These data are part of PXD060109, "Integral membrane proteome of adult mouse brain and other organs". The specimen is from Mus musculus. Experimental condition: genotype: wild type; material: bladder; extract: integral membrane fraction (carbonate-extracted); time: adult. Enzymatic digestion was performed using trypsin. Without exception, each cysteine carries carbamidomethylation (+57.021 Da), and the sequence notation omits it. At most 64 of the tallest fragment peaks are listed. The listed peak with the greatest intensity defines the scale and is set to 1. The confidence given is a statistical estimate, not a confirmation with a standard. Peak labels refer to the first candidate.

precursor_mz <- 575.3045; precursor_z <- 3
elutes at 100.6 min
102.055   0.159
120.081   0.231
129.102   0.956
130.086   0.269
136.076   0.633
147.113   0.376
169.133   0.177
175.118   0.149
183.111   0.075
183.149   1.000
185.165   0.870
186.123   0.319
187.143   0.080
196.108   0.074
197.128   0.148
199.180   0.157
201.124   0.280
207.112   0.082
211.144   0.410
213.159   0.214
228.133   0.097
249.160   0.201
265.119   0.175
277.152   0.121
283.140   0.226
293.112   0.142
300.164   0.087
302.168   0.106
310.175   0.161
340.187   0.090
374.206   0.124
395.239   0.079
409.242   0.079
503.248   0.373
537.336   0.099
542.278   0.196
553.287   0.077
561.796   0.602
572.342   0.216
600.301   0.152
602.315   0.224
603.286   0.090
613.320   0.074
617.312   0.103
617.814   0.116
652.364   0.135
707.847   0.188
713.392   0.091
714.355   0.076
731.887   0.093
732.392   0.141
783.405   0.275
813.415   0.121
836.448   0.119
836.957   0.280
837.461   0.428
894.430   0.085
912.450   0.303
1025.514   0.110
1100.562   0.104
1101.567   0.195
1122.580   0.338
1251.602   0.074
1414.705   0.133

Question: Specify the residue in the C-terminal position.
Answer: K (lysine).

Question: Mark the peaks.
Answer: y1 at 147.11, y2 at 310.18, y3 at 409.24, y4 at 537.34, y5 at 652.36, y6 at 783.41, y7 at 912.45, y9 at 1122.58, y9(2+) at 561.80, y11(2+) at 707.85, y13(3+) at 542.28, b2 at 197.13, b5 at 602.32, y1-18 at 129.10, y1-17 at 130.09, y7-18 at 894.43, y9-17(2+) at 553.29, y10-18(2+) at 617.31, a2 at 169.13, internal EPL at 340.19, internal PIY at 374.21, internal PIYE at 503.25, internal PIYEP at 600.30, immonium E at 102.06, immonium Y at 136.08, y10-18(2+) 13C at 617.81

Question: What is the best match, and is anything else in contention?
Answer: VPIYEPLEMDKVYK (prob. 0.99)